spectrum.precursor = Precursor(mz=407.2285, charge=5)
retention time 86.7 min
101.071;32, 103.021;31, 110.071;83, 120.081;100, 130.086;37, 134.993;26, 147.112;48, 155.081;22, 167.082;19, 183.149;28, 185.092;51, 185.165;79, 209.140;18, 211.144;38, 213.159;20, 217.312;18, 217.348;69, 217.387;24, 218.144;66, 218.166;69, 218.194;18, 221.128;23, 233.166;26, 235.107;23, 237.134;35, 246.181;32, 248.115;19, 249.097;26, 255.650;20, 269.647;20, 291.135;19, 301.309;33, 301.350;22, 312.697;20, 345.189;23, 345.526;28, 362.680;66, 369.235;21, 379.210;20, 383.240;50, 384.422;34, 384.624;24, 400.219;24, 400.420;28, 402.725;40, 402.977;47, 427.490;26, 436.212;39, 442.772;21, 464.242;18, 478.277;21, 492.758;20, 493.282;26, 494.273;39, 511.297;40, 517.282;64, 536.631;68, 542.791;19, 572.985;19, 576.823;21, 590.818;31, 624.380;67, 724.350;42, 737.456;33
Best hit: DPLVPRFHADFLLQHVK - 99%
Mods: none
Elemental formula: C96H146N26O23
Precursor error: +0.3 ppm
Matched intensity: 41%
Observed mass: 2031.106 Da
Residues the ladder does not order: D1-V4, P5-A9
Labelled peaks:
120.081  imm. F
110.071  imm. H
536.631  y13^3
624.380  y5
517.282  b9^2
185.092  a2
383.240  y3
147.112  y1
724.350  internal PRFHAD
511.297  y4
494.273  y4-NH3
130.086  y1-NH3
101.071  imm. Q
246.181  y2
345.526  b9^3+i
345.189  b9^3
442.772  y7^2
369.235  y6^2
478.277  internal LQHV
379.210  internal LQH
312.697  y5^2

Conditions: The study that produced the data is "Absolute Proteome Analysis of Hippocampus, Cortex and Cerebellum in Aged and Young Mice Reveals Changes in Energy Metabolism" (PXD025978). Organism of origin: Mus musculus. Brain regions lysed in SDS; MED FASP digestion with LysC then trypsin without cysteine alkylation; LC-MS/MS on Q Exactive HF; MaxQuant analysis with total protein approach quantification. Conditions of this sample: strain: C57BL/10J; extract: SDS lysate, MED FASP LysC and trypsin digest. Proteins were proteolysed with trypsin. The measurements used Q Exactive HF as the mass spectrometer and HCD for fragmentation.